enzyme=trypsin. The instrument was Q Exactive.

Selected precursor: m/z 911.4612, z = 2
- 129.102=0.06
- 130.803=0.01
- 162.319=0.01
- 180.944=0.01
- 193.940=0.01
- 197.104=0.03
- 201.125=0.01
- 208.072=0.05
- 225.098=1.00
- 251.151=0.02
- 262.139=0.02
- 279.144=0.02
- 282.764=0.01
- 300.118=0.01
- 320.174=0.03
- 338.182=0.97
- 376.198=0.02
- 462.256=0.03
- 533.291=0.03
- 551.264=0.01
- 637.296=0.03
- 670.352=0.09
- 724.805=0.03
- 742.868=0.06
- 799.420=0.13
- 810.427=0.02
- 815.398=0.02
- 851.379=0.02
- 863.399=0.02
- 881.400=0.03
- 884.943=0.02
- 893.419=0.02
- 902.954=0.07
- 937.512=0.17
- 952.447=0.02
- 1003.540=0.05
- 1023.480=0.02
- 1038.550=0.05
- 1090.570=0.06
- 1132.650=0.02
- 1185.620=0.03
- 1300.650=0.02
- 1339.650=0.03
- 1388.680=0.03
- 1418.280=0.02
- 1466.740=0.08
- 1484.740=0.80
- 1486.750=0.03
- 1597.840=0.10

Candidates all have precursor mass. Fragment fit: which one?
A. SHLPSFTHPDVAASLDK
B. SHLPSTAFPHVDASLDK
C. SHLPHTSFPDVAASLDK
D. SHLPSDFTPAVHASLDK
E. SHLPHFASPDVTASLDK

D. Matched b and y ions stand at 10 for A, 10 for B, 9 for C, 15 for D and 9 for E.

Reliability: secure
Peak annotations:
- 262.139: y2
- 462.256: y4
- 533.291: y5
- 670.352: y6
- 937.512: y9
- 1038.550: y10
- 1185.620: y11
- 1300.650: y12
- 1484.740: y14
- 742.868: y14++
- 1597.840: y15
- 799.420: y15++
- 225.098: b2
- 338.182: b3
- 637.296: b6
- 129.102: y1-H2O
- 1466.740: y14-H2O
- 320.174: b3-H2O
- 197.104: a2
- 902.954: parent-NH3++
- 201.125: int SL
- 251.151: int HL
- 300.118: int PSD